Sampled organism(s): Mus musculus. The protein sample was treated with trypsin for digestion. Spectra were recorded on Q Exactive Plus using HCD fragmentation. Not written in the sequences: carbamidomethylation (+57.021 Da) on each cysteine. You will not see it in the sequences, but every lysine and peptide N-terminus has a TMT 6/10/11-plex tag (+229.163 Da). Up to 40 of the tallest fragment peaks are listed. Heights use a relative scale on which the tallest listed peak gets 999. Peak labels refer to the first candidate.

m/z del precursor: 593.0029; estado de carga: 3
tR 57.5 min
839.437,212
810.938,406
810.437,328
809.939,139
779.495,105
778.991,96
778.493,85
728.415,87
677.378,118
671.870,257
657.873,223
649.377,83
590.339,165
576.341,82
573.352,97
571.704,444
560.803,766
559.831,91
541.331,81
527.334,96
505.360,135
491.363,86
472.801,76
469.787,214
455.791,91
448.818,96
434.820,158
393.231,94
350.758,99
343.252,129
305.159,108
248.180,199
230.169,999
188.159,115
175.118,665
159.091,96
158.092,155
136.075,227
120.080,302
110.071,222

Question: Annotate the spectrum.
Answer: 120.080 -> immonium F; 136.075 -> immonium Y; 158.092 -> y1-NH3; 175.118 -> y1; 230.169 -> cleaved tag; 305.159 -> y2-NH3; 393.231 -> b1; 469.787 -> b4(2+); 590.339 -> b7(2+); 649.377 -> y9(2+); 671.870 -> b8(2+); 728.415 -> b9(2+); 839.437 -> y7

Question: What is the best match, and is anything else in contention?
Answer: YSTKPGSYIFR
P(correct): 99%

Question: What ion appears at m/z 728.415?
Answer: m/z: 728.415 | Ion: b9(2+) | Description: the first 9 residues (YSTKPGSYI), charge 2+

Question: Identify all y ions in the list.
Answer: y1, y7 and y9.

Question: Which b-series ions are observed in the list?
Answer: b1, b4, b7, b8 and b9.